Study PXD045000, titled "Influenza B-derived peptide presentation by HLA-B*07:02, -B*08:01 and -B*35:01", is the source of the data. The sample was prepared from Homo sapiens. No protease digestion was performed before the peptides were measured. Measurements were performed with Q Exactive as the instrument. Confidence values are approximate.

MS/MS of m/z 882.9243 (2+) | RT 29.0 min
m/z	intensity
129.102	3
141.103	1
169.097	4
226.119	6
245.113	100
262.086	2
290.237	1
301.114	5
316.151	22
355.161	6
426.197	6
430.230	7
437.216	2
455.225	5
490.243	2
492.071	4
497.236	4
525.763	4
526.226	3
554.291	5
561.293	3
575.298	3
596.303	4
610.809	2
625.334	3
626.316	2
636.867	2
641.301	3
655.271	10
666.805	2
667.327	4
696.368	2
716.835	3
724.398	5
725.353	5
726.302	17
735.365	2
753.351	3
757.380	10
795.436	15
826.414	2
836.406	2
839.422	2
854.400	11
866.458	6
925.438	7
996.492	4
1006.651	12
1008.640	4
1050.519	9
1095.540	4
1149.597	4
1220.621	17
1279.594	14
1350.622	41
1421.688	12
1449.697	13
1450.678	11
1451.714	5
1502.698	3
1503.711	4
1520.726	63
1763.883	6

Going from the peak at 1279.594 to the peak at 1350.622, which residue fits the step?
The residue matching the gap of 71.028 is alanine (A), residue mass 71.037.

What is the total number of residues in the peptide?
It has 18 residues.

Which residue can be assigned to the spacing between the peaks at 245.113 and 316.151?
The step is 71.038; alanine (A) has residue mass 71.037 and matches it.

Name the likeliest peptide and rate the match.
AGGDPQEAKPQEAAVAPE
Confidence: 0.99

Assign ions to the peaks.
141.103: int AP-CO
169.097: int AP
226.119: int PQ
245.113: y2
301.114: b4
316.151: y3
355.161: int PQE
426.197: int PQEA
497.236: int PQEAA
526.226: b6
554.291: int PQEAK
596.303: int PQEAAV
655.271: b7
716.835: b15-NH3++
725.353: b15++
726.302: b8
854.400: b9
1279.594: b13
1350.622: b14
1449.697: b15
1503.711: b16-NH3
1520.726: b16

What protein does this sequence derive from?
Myristoylated alanine-rich C-kinase substrate (MARCKS, P29966), residues 230 to 247.